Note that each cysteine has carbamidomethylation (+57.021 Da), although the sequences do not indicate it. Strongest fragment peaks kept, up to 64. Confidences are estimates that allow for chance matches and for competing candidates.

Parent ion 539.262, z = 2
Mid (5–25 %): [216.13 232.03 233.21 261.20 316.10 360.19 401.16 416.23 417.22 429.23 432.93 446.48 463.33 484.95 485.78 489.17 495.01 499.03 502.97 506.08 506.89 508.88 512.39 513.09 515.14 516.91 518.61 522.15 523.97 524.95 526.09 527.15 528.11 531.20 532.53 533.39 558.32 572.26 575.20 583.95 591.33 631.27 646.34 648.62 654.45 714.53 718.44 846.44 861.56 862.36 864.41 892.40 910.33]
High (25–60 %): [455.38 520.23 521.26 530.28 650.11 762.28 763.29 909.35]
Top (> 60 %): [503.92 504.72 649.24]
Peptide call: APFLECQGR
Est. probability: 0.99
Lower-ranked matches: none close
Theoretical neutral mass: 1076.5073 Da; Cleavages seen: 7 of 8; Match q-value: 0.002; Source protein: Collagen alpha-4(IV) chain (COL4A4, P53420); Species: Homo sapiens; Measured neutral mass: 1076.509 Da; Specificity: one end was not made by the enzyme
Peak labels:
y_8++ 503.92
y_5 649.24
y_6 762.28
prec-H2O++ 530.28
y_7 909.35
y_5 isotope 650.11
y_4 520.23
y_7++ 455.38
y_6 isotope 763.29
y_7 isotope 910.33
b_4 429.23
b_3 316.10
b_5 558.32
y_7-NH3 892.40
y_2 232.03
y_3 360.19
b_7 846.44
y_5-H2O 631.27

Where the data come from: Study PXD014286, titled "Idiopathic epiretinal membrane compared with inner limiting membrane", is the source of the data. The analysed material came from Homo sapiens. Experimental condition: material: epiretinal membrane; clinical group: idiopathic epiretinal membrane. Cleavage enzyme: trypsin. These are CID spectra acquired on Orbitrap Fusion. Low-resolution MS/MS; allow 0.5 m/z on fragment masses.